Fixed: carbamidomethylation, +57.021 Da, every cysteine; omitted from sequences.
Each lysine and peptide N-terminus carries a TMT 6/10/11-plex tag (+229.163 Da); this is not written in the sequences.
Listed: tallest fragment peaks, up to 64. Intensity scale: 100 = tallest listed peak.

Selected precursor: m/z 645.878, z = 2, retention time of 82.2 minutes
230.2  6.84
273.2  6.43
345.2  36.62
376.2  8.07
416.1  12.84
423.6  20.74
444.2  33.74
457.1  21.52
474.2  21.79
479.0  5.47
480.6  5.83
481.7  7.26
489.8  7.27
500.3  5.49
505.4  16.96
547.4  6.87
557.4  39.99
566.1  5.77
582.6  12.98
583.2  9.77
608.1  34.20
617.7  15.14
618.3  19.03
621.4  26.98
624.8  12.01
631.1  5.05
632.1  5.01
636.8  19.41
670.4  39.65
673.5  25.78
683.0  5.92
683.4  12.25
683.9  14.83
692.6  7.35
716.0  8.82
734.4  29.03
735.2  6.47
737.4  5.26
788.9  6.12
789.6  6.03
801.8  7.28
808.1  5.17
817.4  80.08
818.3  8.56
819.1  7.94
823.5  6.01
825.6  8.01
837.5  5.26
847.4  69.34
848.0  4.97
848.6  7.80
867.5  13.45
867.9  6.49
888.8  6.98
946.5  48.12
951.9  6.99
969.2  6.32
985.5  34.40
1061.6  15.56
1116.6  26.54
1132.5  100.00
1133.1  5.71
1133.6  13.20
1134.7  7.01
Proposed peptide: DVILFPAMR, probability 99%
Modifications: only the fixed ones
Calculated monoisotopic mass: 1289.7369 Da
Matched intensity: 51%
Cleavages seen: 7 of 8
Stretches of unproven order: P6-A7
Identified fragments:
230.2  6.84 [?]
273.2  6.43 [?]
345.2  36.62 [b(1)]
376.2  8.07 [?]
416.1  12.84 [a(2)]
423.6  20.74 [?]
444.2  33.74 [b(2)]
457.1  21.52 [y(4)-17]
474.2  21.79 [y(4)]
479.0  5.47 [?]
480.6  5.83 [?]
481.7  7.26 [?]
489.8  7.27 [?]
500.3  5.49 [?]
505.4  16.96 [?]
547.4  6.87 [?]
557.4  39.99 [b(3)]
566.1  5.77 [?]
582.6  12.98 [?]
583.2  9.77 [?]
608.1  34.20 [?]
617.7  15.14 [?]
618.3  19.03 [?]
621.4  26.98 [y(5)]
624.8  12.01 [?]
631.1  5.05 [?]
632.1  5.01 [?]
636.8  19.41 [p-18^2+]
670.4  39.65 [b(4)]
673.5  25.78 [?]
683.0  5.92 [?]
683.4  12.25 [?]
683.9  14.83 [?]
692.6  7.35 [?]
716.0  8.82 [?]
734.4  29.03 [y(6)]
735.2  6.47 [y(6) iso1]
737.4  5.26 [?]
788.9  6.12 [?]
789.6  6.03 [a(5)]
801.8  7.28 [?]
808.1  5.17 [?]
817.4  80.08 [b(5)]
818.3  8.56 [b(5) iso1]
819.1  7.94 [?]
823.5  6.01 [?]
825.6  8.01 [?]
837.5  5.26 [?]
847.4  69.34 [y(7)]
848.0  4.97 [?]
848.6  7.80 [?]
867.5  13.45 [?]
867.9  6.49 [?]
888.8  6.98 [?]
946.5  48.12 [y(8)]
951.9  6.99 [?]
969.2  6.32 [?]
985.5  34.40 [b(7)]
1061.6  15.56 [?]
1116.6  26.54 [b(8)]
1132.5  100.00 [?]
1133.1  5.71 [?]
1133.6  13.20 [?]
1134.7  7.01 [?]

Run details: Origin (species): Escherichia coli. Experimental condition: strain: DH5-alpha; material: cell lysate digest; medium: LB broth. Proteins were proteolysed with trypsin. Setup: Orbitrap Fusion, CID. Expect fragment mass errors of up to 0.5 m/z.